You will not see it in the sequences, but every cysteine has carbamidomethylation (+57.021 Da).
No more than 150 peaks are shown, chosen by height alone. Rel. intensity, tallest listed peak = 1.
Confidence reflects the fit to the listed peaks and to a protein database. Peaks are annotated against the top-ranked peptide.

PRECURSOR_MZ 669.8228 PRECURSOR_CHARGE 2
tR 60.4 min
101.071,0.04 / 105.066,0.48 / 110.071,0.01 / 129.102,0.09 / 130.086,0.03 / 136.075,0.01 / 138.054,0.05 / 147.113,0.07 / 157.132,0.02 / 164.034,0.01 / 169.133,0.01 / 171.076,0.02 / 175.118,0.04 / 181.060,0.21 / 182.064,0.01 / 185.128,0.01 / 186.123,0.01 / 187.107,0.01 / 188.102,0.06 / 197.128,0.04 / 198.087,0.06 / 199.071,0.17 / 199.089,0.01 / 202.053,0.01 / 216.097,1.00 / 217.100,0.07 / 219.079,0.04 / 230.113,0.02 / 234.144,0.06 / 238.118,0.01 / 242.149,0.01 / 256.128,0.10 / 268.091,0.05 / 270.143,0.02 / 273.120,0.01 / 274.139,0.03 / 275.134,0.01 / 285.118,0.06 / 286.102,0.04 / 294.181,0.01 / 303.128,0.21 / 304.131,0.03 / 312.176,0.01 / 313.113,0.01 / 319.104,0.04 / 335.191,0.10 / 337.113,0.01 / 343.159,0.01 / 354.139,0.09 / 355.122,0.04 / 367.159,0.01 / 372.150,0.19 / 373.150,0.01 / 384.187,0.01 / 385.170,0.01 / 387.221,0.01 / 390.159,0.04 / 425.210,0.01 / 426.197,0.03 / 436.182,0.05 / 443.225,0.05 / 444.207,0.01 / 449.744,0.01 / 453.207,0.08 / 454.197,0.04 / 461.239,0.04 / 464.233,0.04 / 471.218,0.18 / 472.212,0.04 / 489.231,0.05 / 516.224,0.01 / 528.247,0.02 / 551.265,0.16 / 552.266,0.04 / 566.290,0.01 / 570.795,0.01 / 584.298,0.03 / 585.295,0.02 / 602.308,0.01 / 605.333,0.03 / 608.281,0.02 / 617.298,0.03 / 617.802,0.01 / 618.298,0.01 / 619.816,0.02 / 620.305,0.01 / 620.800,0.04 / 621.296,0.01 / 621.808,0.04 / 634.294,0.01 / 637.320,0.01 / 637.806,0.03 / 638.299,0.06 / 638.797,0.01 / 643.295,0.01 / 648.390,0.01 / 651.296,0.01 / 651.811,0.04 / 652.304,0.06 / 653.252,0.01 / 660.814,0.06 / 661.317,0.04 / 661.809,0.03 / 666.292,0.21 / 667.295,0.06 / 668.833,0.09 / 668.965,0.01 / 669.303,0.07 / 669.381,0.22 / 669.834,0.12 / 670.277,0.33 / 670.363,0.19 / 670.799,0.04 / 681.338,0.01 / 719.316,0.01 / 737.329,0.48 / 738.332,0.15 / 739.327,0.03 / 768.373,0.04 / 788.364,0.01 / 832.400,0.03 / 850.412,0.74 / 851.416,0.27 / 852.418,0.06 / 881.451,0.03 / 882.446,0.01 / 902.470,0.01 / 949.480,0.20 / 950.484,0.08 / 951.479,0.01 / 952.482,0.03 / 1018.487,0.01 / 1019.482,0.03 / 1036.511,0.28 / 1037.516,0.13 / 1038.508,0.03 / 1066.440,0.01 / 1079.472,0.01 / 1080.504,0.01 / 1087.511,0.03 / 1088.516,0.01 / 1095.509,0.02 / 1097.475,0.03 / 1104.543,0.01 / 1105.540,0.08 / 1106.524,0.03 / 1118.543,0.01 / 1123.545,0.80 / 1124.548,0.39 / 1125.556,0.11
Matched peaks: 147.113 y1; 234.144 y2; 335.191 y3; 464.233 y4; 551.265 y5; 666.292 y6; 737.329 y7; 850.412 y8; 949.480 y9; 1036.511 y10; 1123.545 y11; 216.097 b2; 303.128 b3; 390.159 b4; 489.231 b5; 602.308 b6; 129.102 y1-H2O; 130.086 y1-NH3; 719.316 y7-H2O; 832.400 y8-H2O; 1019.482 y10-NH3; 1105.540 y11-H2O; 1106.524 y11-NH3; 617.298 y12-H2O++; 198.087 b2-H2O; 199.071 b2-NH3; 285.118 b3-H2O; 286.102 b3-NH3; 372.150 b4-H2O; 471.218 b5-H2O; 584.298 b6-H2O; 188.102 a2; 275.134 a3; 660.814 parent-H2O++; 157.132 internal LA-CO; 185.128 internal LA; 187.107 internal SV; 256.128 internal SSV-H2O; 274.139 internal SSV; 387.221 internal SSVL; 101.071 immonium Q; 199.089 b2-H2O isotope; 217.100 b2 isotope; 304.131 b3 isotope; 373.150 b4-H2O isotope; 552.266 y5 isotope; 617.802 y12-H2O++ isotope; 618.298 y12-H2O++ 2nd isotope; 661.317 parent-H2O++ isotope; 667.295 y6 isotope; 738.332 y7 isotope; 851.416 y8 isotope; 852.418 y8 2nd isotope; 950.484 y9 isotope; 951.479 y9 2nd isotope; 1037.516 y10 isotope; 1124.548 y11 isotope; 1125.556 y11 2nd isotope
Proposed sequence: SQSSVLADSETSK
Conf.: very high
Calculated monoisotopic mass: 1337.6311 Da
Error: -0.0 ppm
Intensity explained: 67%
Bond coverage: 11 of 12
Taxon: Homo sapiens
Precursor neutral mass: 1337.631 Da
Order taken from the database: S1-Q2

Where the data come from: Taxonomy: Homo sapiens. The sample: material: primary fallopian tube epithelial cells. Proteins were digested with trypsin. Fragmented by HCD.